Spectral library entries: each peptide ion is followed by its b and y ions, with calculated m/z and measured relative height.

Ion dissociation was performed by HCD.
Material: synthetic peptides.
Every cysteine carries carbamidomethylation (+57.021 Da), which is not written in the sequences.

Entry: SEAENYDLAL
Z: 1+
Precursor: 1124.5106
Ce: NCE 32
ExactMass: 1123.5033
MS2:
217.082 6499 [b2]
288.119 10000 [b3]
417.162 5400 [b4]
531.205 4299 [b5]
694.268 6201 [b6]
809.295 4199 [b7]
922.379 2500 [b8]

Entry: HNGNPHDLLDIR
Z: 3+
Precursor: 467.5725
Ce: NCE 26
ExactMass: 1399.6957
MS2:
175.119 400 [y1]
252.109 900 [b2]
288.203 10000 [y2]
329.146 1000 [b6(2+)]
386.660 4299 [b7(2+)]
403.230 300 [y3]
423.173 1300 [b4]
441.246 200 [y7(2+)]
443.202 1801 [b8(2+)]
489.772 1000 [y8(2+)]
499.744 500 [b9(2+)]
516.314 600 [y4]
520.226 800 [b5]
546.793 100 [y9(2+)]
557.257 7300 [b10(2+)]
575.304 400 [y10(2+)]
629.398 1200 [y5]
632.326 1100 [y11(2+)]
657.285 200 [b6]
744.425 2300 [y6]
881.484 200 [y7]
978.537 300 [y8]

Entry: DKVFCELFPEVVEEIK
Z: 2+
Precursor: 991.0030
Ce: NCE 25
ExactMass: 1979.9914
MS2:
147.113 900 [y1]
244.129 2400 [b2]
260.197 1700 [y2]
343.198 3701 [b3]
389.239 900 [y3]
490.266 2200 [b4]
518.282 1400 [y4]
617.350 1400 [y5]
650.297 1400 [b5]
682.831 400 [b11(2+)]
716.419 600 [y6]
732.366 400 [b12(2+)]
746.374 100 [y12(2+)]
779.339 1600 [b6]
796.887 500 [b13(2+)]
819.908 100 [y13(2+)]
845.461 200 [y7]
861.408 800 [b14(2+)]
892.423 3401 [b7]
917.950 200 [b15(2+)]
933.490 1100 [y15(2+)]
942.514 10000 [y8]
1039.492 5898 [b8]
1089.583 5200 [y9]
1202.667 2000 [y10]
1265.587 400 [b10]
1331.709 1500 [y11]
1364.656 700 [b11]
1463.724 600 [b12]
1491.740 2100 [y12]
1592.766 300 [b13]
1638.808 2700 [y13]
1721.809 700 [b14]
1737.877 700 [y14]
1834.893 300 [b15]

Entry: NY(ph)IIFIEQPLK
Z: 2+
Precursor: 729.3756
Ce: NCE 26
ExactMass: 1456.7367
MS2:
147.113 400 [y1]
357.250 2300 [y3]
358.080 8301 [b2]
471.164 8398 [b3]
485.308 800 [y4]
584.248 3601 [b4]
614.351 3501 [y5]
727.435 3799 [y6]
731.316 1700 [b5]
844.400 800 [b6]
874.503 10000 [y7]
973.443 300 [b7]
987.587 6099 [y8]
1100.671 4199 [y9]
1343.701 400 [y10]

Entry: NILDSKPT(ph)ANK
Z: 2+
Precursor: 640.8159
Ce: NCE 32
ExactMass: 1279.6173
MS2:
147.113 4800 [y1]
228.134 10000 [b2]
341.218 2400 [b3]
456.245 1200 [b4]
527.252 2300 [y9(2+)]
610.260 1700 [y5]
825.387 2100 [y7]
940.414 3899 [y8]
1053.498 6602 [y9]

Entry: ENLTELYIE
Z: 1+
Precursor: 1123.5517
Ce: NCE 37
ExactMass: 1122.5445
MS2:
148.060 500 [y1]
244.093 10000 [b2]
261.145 1200 [y2]
357.177 4900 [b3]
458.225 2100 [b4]
587.267 1600 [b5]
700.351 1100 [b6]

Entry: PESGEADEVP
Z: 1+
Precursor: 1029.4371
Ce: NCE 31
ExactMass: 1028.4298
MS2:
227.103 4199 [b2]
314.135 2900 [b3]
500.199 4700 [b5]
571.236 4500 [b6]
686.263 7300 [b7]
815.305 10000 [b8]
914.374 5200 [b9]

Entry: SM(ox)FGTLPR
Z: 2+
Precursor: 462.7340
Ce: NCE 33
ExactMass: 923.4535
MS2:
175.119 900 [y1]
235.075 2300 [b2]
272.172 1400 [y2]
382.143 200 [b3]
385.256 600 [y3]
419.218 200 [y7(2+)]
486.303 900 [y4]
543.325 4700 [y5]
690.393 10000 [y6]

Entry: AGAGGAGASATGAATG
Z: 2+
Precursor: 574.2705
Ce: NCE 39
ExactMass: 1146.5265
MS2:
129.066 3501 [b2]
177.087 10000 [y2]
200.103 2000 [b3]
248.124 500 [y3]
257.124 1500 [b4]
314.146 2800 [b5]
319.161 300 [y4]
385.183 1700 [b6]
442.204 1000 [b7]
477.230 200 [y6]
513.242 900 [b8]
600.274 1000 [b9]
635.299 400 [y8]
671.311 600 [b10]
772.358 500 [b11]
829.380 1500 [b12]
900.417 500 [b13]